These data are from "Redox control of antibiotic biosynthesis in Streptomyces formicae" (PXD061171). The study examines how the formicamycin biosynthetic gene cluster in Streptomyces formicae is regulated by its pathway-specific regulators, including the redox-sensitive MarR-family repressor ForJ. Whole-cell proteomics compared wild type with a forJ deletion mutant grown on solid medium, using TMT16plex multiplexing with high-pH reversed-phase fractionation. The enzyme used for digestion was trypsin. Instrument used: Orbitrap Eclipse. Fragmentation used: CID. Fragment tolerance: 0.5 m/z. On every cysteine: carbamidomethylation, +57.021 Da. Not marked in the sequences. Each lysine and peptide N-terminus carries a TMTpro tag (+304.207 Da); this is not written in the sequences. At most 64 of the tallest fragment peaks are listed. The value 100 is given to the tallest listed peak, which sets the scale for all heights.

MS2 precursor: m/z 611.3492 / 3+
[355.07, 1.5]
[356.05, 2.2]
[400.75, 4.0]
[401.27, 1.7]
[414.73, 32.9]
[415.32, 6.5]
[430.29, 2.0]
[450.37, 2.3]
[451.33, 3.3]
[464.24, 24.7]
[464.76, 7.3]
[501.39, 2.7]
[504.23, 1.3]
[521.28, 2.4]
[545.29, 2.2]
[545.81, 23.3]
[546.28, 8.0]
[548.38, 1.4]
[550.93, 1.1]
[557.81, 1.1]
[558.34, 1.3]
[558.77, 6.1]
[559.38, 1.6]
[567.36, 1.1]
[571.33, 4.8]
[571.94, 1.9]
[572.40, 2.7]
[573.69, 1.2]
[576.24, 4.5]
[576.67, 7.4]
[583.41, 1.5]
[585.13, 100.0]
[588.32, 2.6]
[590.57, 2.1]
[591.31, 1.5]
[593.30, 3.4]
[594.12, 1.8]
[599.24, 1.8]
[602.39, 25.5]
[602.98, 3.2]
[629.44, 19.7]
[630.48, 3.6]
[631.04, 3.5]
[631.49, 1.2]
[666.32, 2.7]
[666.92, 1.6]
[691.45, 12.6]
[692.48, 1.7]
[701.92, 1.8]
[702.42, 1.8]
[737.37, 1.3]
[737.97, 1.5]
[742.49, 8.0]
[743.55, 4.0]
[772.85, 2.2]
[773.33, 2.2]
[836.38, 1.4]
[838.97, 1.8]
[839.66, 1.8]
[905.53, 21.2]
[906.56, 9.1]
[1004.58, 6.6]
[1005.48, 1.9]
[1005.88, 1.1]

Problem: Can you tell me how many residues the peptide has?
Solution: 15 amino acid residues.

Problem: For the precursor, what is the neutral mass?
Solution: 1831.026 Da, i.e. (m/z − 1.00728) × 3.

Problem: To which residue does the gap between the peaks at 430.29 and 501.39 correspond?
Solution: The gap comes to 71.10. The residue that fits is alanine (A), residue mass 71.04.

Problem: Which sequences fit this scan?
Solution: {"SEVAHVYLGAAAALR": "99%"}

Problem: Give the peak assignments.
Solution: 414.73 -> b5²⁺, 430.29 -> y4, 464.24 -> b6²⁺, 501.39 -> y5, 521.28 -> b2, 545.81 -> b7²⁺, 571.33 -> y11²⁺, 602.39 -> b8²⁺ or b3-H2O, 629.44 -> y7, 630.48 -> y7 M+1, 631.04 -> b9²⁺, 666.32 -> b10²⁺, 691.45 -> b4, 692.48 -> b4 M+1, 742.49 -> y8, 743.55 -> y8 M+1, 905.53 -> y9, 906.56 -> y9 M+1, 1004.58 -> y10, 1005.48 -> y10 M+1

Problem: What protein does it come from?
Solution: chorismate mutase (KY5_1659c, A0A291Q5B9), residues 101 to 115.